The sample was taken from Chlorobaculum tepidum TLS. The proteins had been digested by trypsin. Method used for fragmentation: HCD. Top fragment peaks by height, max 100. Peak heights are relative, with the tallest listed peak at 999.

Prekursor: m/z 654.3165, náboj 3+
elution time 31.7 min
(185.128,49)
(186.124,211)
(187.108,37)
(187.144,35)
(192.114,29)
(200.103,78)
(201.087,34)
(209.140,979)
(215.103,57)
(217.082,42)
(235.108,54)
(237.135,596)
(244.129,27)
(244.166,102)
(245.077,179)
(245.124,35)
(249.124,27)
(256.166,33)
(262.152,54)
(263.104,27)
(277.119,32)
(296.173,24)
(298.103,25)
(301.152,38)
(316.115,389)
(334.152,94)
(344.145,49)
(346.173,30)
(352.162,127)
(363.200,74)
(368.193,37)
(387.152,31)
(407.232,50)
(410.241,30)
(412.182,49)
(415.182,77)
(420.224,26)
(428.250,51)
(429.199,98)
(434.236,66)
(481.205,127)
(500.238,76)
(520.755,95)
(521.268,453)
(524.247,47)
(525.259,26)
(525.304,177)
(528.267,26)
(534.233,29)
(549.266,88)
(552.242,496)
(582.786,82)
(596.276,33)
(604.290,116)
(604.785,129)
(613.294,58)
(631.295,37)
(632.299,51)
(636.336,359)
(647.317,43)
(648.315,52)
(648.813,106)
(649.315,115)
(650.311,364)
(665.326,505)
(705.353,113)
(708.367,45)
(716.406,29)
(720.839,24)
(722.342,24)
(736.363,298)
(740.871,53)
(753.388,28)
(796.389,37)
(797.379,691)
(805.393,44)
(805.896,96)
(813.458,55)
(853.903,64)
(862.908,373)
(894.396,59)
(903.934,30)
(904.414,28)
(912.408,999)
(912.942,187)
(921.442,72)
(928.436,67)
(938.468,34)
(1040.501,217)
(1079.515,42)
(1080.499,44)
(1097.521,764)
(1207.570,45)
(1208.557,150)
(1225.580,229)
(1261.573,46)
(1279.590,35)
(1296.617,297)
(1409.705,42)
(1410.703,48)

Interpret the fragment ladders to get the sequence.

For the precursor at m/z 654.3165 in charge state 3+, the neutral mass is 1959.928 Da.

y series, read from the C-terminus, beginning at water plus a proton (19.018):
y2 262.152: +243.134 = a gap that could be D + K, or R + S
y3 363.200: +101.048 = T
y4 434.236: +71.036 = A
y5 521.268: +87.032 = S
y6 650.311: +129.043 = E
y7 797.379: +147.068 = F
y8 912.408: +115.029 = D
y9 1040.501: +128.093 = K
y10 1097.521: +57.020 = G
y11 1225.580: +128.059 = Q
y12 1296.617: +71.037 = A
y13 1409.705: +113.088 = L/I
Beyond the last y ion, up to the whole peptide (MH+): 551.23 = an open gap

b ions read from the N-terminal end; the starting point is a proton (1.007):
b2 237.135: +236.128 = a gap that could be H + V
b3 352.162: +115.027 = D
b4 481.205: +129.043 = E
b5 552.242: +71.037 = A
b6 665.326: +113.084 = L/I
b7 736.363: +71.037 = A
b9 921.442: +185.079 = a gap that could be A + N, or G + Q

These singly charged ions give only part of the sequence: (236.128 Da)DEALAQGKDFESAT(243.134 Da). Each L may be isoleucine.

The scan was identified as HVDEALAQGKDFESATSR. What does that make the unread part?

HV accounts for the 236.128 gap (calc. 236.127).
SR accounts for the 243.134 gap (calc. 243.133).
Calculated mass 1959.929 Da; observed 1959.928 Da.

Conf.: 0.99
What each peak is: 262.152: y2 | 363.200: y3 | 434.236: y4 | 521.268: y5 | 650.311: y6 | 797.379: y7 | 912.408: y8 | 1040.501: y9 | 520.755: y9++ | 1097.521: y10 | 549.266: y10++ | 1225.580: y11 | 613.294: y11++ | 1296.617: y12 | 648.813: y12++ | 1409.705: y13 | 705.353: y13++ | 740.871: y14++ | 805.393: y15++ | 862.908: y16++ | 237.135: b2 | 352.162: b3 | 481.205: b4 | 552.242: b5 | 665.326: b6 | 736.363: b7 | 921.442: b9 | 582.786: b11++ | 720.839: b13++ | 245.124: y2-NH3 | 346.173: y3-NH3 | 632.299: y6-H2O | 894.396: y8-H2O | 1079.515: y10-H2O | 1080.499: y10-NH3 | 1207.570: y11-H2O | 1208.557: y11-NH3 | 604.290: y11-H2O++ | 604.785: y11-NH3++ | 1279.590: y12-NH3 | 796.389: y15-H2O++ | 853.903: y16-H2O++ | 903.934: y17-NH3++ | 334.152: b3-H2O | 534.233: b5-H2O | 647.317: b6-H2O | 904.414: b9-NH3 | 209.140: a2 | 524.247: a5 | 708.367: a7 | 648.315: prec-H2O+++ | 185.128: int AL | 186.124: int GK | 187.108: int VD-CO | 200.103: int AQ | 201.087: int EA | 215.103: int VD | 217.082: int ES | 235.108: int DF-CO | 244.129: int KD | 245.077: int DE | 249.124: int FE-CO | 256.166: int ALA | 263.104: int DF | 277.119: int FE | 298.103: int DEA-H2O | 301.152: int GKD | 316.115: int DEA | 344.145: int VDE | 415.182: int VDEA | 429.199: int DEAL | 649.315: y12++ iso1 | 1410.703: y13 iso1